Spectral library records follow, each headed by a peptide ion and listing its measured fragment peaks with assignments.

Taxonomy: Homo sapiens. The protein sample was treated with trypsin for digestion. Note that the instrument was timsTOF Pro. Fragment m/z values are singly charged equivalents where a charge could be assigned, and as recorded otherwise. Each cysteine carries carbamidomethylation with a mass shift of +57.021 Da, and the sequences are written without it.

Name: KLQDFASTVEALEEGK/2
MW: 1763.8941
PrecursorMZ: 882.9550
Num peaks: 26
333.175 2 y3
370.243 1 b3
444.208 1 y4-H2O
462.219 4 y4
485.270 4 b4
575.300 2 y5
604.345 1 a5
632.340 2 b5
646.341 4 y6
703.380 3 b6
775.385 3 y7
790.410 1 b7
891.455 1 b8
975.503 2 y9
990.529 1 b9
1062.534 4 y10
1119.569 3 b10
1133.573 3 y11
1190.608 3 b11
1194.680 1
1280.641 2 y12
1395.666 1 y13
1506.718 1 y14-NH3
1523.726 1 y14
1746.892 8
1764.908 100 precursor
ID confidence: 99%

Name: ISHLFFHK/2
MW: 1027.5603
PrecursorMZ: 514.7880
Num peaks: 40
320.172 15 b3-H2O
325.120 24
338.182 22 b3
353.200 17
359.165 17
369.226 26
414.728 27 y6 2+
415.230 30
431.243 13 y3
451.267 13 b4
471.206 20
485.249 28 int. SHLF
489.281 14
545.293 18
560.291 19
562.295 19
573.287 20
578.308 32 y4
580.322 13 b5-H2O
597.335 40
602.370 16
632.320 25
682.383 13
691.394 97 y5
704.358 14
757.362 47
798.381 38
803.428 21
805.409 20
829.459 16
856.435 17
884.450 14
892.438 28
897.454 17
915.486 100 y7
997.414 56
1011.485 39
1028.438 26
1028.563 26 precursor
1029.495 31
ID confidence: 99%

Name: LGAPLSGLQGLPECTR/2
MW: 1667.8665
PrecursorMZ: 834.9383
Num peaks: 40
259.102 6
303.173 5
311.169 5
358.162 6
426.234 7
452.289 5 b5
468.282 9 int. PLSGL
494.263 5
511.280 6
531.240 12
540.322 5
662.291 99 y5
715.155 6
749.346 5
767.447 6
775.377 13 y6
778.404 9 y15 2+
832.399 40 y7
838.485 6
937.472 6
945.472 9
960.459 18 y8
981.997 7
996.548 13
1000.470 5
1007.586 19 b11
1025.511 8
1130.572 15 y10
1137.602 13
1217.605 12 y11
1250.668 7
1410.733 12 y13-NH3
1427.734 100 y13
1427.746 5
1498.782 13 y14
1668.883 33 precursor
1669.649 11
1960.983 17
2047.006 11
2302.171 7
ID confidence: 99%